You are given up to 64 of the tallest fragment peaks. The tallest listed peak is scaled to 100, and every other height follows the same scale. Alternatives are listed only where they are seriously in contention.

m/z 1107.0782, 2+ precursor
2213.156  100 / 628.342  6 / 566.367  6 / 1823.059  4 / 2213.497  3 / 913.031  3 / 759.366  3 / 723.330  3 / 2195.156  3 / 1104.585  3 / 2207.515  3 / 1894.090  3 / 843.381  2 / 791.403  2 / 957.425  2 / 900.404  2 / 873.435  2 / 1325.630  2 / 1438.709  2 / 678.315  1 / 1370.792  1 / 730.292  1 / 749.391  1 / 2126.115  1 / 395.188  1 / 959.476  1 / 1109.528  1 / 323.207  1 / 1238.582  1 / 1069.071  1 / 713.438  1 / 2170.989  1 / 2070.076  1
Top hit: C[Cysteinyl]PAPELLGGPSVFLFPPKPK
ID confidence: 40%
Also possible: anything else, 60%
Precursor neutral mass: 2212.142 Da
Peaks accounted for: 566.367 is y5; 713.438 is y6; 1370.792 is y13; 1823.059 is y17; 1894.090 is y18; 730.292 is b6; 843.381 is b7; 900.404 is b8; 957.425 is b9; 2213.156 is precursor

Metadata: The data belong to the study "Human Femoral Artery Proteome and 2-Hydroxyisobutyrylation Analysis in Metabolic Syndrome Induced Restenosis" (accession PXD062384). Species sampled: Homo sapiens. Proteins were proteolysed with trypsin. Data were collected on timsTOF Pro. Fragments with a clear isotope pattern were recalculated as singly charged ions.